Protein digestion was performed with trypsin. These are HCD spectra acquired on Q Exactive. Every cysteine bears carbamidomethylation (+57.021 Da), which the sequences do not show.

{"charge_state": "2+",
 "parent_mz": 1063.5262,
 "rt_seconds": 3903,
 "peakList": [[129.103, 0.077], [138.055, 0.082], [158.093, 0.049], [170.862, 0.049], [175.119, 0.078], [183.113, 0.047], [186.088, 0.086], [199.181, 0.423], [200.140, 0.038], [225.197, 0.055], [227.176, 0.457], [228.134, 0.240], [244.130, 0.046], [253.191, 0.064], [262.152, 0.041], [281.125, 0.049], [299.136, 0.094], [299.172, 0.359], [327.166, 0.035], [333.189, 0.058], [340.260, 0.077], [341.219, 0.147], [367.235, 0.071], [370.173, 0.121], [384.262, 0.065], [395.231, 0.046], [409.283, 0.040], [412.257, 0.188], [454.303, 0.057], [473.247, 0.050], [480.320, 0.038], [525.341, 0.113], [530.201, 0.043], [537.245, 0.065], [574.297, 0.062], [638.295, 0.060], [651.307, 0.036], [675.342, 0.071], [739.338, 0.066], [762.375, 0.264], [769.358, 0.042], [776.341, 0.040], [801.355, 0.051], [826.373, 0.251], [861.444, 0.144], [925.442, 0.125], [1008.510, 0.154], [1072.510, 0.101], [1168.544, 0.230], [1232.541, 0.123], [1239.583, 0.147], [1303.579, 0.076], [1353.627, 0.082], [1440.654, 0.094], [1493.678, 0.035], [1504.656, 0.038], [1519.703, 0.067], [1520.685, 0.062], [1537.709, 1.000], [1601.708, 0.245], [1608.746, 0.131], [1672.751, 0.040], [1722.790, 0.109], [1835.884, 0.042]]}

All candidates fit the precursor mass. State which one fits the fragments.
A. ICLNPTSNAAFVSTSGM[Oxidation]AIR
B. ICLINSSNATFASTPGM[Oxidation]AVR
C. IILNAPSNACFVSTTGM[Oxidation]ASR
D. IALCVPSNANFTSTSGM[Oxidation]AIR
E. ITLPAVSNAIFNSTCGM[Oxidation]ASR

Candidate C, IILNAPSNACFVSTTGM[Oxidation]ASR.

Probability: 99%
Labelled peaks:
mz,ion
158.093,y1-NH3
175.119,y1
199.181,a2
227.176,b2
262.152,y2
281.125,int PSN-H2O
299.136,int PSN
299.172,int LNA
333.189,y3
340.260,b3
341.219,int ILN
370.173,int NAPS
412.257,int ILNA
454.303,b4
473.247,y5-CH4SO
525.341,b5
530.201,int PSNAC
537.245,y5
574.297,y6-CH4SO
638.295,y6
675.342,y7-CH4SO
739.338,y7
762.375,y8-CH4SO
769.358,y15-CH4SO++
801.355,y15++
826.373,y8
861.444,y9-CH4SO
925.442,y9
1008.510,y10-CH4SO
1072.510,y10
1168.544,y11-CH4SO
1232.541,y11
1239.583,y12-CH4SO
1303.579,y12
1353.627,y13-CH4SO
1440.654,y14-CH4SO
1504.656,y14
1537.709,y15-CH4SO
1601.708,y15
1608.746,y16-CH4SO
1672.751,y16
1722.790,y17-CH4SO
1835.884,y18-CH4SO